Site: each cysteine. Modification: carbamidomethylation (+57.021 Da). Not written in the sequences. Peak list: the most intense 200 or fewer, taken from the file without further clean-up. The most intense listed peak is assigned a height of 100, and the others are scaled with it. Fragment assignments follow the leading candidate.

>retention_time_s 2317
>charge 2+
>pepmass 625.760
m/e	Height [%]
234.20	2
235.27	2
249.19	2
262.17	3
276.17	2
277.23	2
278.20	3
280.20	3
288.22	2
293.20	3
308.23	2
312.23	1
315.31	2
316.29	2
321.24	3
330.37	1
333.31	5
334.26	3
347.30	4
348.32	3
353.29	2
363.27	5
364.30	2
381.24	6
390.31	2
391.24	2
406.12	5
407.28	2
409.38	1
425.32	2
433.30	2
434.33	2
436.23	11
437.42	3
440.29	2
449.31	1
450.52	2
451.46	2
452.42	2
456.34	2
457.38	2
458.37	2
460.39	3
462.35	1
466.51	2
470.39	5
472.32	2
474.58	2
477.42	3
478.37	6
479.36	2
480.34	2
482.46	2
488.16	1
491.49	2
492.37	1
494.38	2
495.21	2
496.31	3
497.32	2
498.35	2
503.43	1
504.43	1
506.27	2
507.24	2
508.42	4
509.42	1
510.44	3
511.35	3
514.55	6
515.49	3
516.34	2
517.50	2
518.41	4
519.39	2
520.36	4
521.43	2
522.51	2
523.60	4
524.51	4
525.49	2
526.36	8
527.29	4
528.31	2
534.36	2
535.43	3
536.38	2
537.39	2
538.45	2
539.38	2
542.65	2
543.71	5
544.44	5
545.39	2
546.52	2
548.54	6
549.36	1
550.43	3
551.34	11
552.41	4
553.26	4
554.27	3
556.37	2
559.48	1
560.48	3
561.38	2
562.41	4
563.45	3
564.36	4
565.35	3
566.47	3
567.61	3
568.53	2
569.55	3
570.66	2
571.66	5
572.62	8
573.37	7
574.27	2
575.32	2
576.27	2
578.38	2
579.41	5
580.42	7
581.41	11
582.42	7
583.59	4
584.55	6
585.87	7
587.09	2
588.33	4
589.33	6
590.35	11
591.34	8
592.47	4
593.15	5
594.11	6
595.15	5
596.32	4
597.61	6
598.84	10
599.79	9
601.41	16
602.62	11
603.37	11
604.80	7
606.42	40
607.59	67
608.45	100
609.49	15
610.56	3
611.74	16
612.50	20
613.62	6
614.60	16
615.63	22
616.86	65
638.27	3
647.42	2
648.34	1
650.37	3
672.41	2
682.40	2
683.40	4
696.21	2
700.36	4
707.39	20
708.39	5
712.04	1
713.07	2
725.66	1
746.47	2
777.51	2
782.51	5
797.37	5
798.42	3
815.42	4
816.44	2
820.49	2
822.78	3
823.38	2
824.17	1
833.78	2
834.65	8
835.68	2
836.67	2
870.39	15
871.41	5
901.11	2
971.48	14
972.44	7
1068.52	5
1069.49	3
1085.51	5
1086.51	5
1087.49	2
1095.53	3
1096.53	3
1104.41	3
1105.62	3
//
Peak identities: 436.23 (y3); 551.34 (y4); 650.37 (y5); 707.39 (y6); 870.39 (y7); 971.48 (y8); 1085.51 (y9); 280.20 (b2); 381.24 (b3); 601.41 (b5); 700.36 (b6); 815.42 (b7); 1104.41 (b9); 1068.52 (y9-NH3); 262.17 (b2-H2O); 363.27 (b3-H2O); 526.36 (b4-H2O); 682.40 (b6-H2O); 797.37 (b7-H2O); 616.86 (prec-H2O²⁺); 364.30 (b3-H2O iso1); 437.42 (y3 iso1); 552.41 (y4 iso1); 708.39 (y6 iso1); 816.44 (b7 iso1); 871.41 (y7 iso1); 972.44 (y8 iso1); 1069.49 (y9-NH3 iso1)
Top hit: [Formyl]-HNTYGVDCEK (fairly high)
Formula: C51H75N15O20S
Theoretical neutral mass: 1249.5034 Da
Explained intensity: 23%
Bonds covered: 8 of 9
Protein's organism: Homo sapiens
Neutral mass: 1249.505 Da

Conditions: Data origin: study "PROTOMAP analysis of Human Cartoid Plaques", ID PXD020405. This one is from Homo sapiens. Sample details: material: carotid atherosclerotic plaque tissue; clinical group: carotid atherosclerosis; method: SDS-PAGE in-gel tryptic digest, label-free LC-MS/MS; fraction: gel band 1. The proteins had been digested by trypsin. Frag. method: CID. MS2 resolution: low (0.5 m/z tolerance).